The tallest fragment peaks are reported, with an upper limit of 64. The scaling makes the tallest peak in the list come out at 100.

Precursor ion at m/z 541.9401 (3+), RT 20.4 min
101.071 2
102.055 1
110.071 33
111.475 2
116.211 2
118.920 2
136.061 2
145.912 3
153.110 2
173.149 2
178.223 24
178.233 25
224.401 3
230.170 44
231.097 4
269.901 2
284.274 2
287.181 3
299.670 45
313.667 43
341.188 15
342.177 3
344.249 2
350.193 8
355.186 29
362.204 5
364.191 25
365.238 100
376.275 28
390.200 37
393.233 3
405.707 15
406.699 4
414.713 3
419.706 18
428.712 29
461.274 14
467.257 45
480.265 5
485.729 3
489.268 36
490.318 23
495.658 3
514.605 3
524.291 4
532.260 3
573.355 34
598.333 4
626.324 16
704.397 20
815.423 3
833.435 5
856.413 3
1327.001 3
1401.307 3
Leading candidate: [TMT6plex]-C[Carbamidomethyl]VHTEM[Oxidation]MNK[TMT6plex]
Estimated confidence: low
Runners-up: [TMT6plex]-C[Carbamidomethyl]VHTEMM[Oxidation]NK[TMT6plex] [low]
The peaks do not settle the modification site.
Explained peaks (top candidate): 102.055 imm(E); 110.071 imm(H); 230.170 whole tag; 231.097 int TE; 313.667 b_3²⁺; 355.186 b_4-H2O²⁺; 362.204 a_1; 364.191 b_4²⁺; 376.275 y_1; 390.200 b_1; 419.706 b_5-H2O²⁺; 428.712 b_5²⁺; 461.274 a_2; 489.268 b_2; 490.318 y_2; 598.333 a_3; 626.324 b_3; 704.397 y_4-CH4SO; 833.435 y_5-CH4SO; 856.413 b_5

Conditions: Sampled organism(s): Rattus norvegicus. Protein cleavage by trypsin. Fragmentation was carried out by HCD, with Q Exactive as the instrument.